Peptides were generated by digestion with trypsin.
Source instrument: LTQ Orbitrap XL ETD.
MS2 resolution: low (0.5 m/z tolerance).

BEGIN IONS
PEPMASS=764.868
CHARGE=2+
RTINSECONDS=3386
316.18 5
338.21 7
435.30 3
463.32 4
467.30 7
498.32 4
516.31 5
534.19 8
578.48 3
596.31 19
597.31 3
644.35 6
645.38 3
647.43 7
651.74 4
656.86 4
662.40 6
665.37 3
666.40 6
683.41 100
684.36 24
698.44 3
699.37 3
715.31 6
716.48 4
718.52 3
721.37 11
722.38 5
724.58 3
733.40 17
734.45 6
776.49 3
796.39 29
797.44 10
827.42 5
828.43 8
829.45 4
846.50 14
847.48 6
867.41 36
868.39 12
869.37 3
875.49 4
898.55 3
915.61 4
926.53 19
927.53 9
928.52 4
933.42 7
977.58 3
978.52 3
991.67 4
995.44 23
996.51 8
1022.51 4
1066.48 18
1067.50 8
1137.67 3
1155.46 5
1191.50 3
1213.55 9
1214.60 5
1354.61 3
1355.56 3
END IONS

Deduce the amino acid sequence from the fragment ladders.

In neutral form, the 2+ precursor at m/z 764.868 has a mass of 1527.721 Da.

Beginning at water plus a proton (19.018), read the y ions from the C-terminus:
y2 338.21: +319.19 = a gap that may be R + Y (this step gives no order)
y3 467.30: +129.09 = E
y4 596.31: +129.01 = E
y5 683.41: +87.10 = S
y6 796.39: +112.98 = L/I
y7 867.41: +71.02 = A
y8 995.44: +128.03 = K/Q
y9 1066.48: +71.04 = A
y10 1213.55: +147.07 = F
How far from the last y ion to MH+? 315.18 = a gap that may be E + W (this step gives no order)

b series, N-terminal residue first, counted from a proton (1.007):
b? 316.18: +315.17 = a gap that may be E + W (this step gives no order)
b? 463.32: +147.14 = F
b? 534.19: +70.87 = A
b? 662.40: +128.21 = K/Q
b? 733.40: +71.00 = A
b? 846.50: +113.10 = L/I
b? 933.42: +86.92 = S
b? 1191.50: +258.08 = maybe E + E
b? 1354.61: +163.11 = Y
The gap from the last b ion to the whole peptide (MH+, less water) is 156.11, which corresponds to R

So far the sequence reads [315.17 Da]FA(K/Q)ALSEEYR, with masses in place of the unread parts. Leu and Ile weigh the same, so both are written L.

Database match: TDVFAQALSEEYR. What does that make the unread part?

The gap of 315.17 is TDV, calculated 315.143.
The whole peptide comes to 1527.721 Da, against 1527.721 measured.

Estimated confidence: confident
Marked peaks: 316.18 -> b3 | 338.21 -> y2 | 435.30 -> a4 | 463.32 -> b4 | 467.30 -> y3 | 498.32 -> y8^2 | 516.31 -> b5-H2O | 534.19 -> b5 | 596.31 -> y4 | 597.31 -> y4 13C | 644.35 -> b6-H2O | 656.86 -> y11^2 | 662.40 -> b6 | 665.37 -> y5-H2O | 683.41 -> y5 | 684.36 -> y5 13C | 715.31 -> b7-H2O | 733.40 -> b7 | 734.45 -> b7 13C | 796.39 -> y6 | 797.44 -> y6 13C | 828.43 -> b8-H2O | 846.50 -> b8 | 847.48 -> b8 13C | 867.41 -> y7 | 868.39 -> y7 13C | 915.61 -> b9-H2O | 933.42 -> b9 | 977.58 -> y8-H2O | 978.52 -> y8-NH3 | 995.44 -> y8 | 996.51 -> y8 13C | 1066.48 -> y9 | 1067.50 -> y9 13C | 1191.50 -> b11 | 1213.55 -> y10 | 1214.60 -> y10 13C | 1354.61 -> b12 | 1355.56 -> b12 13C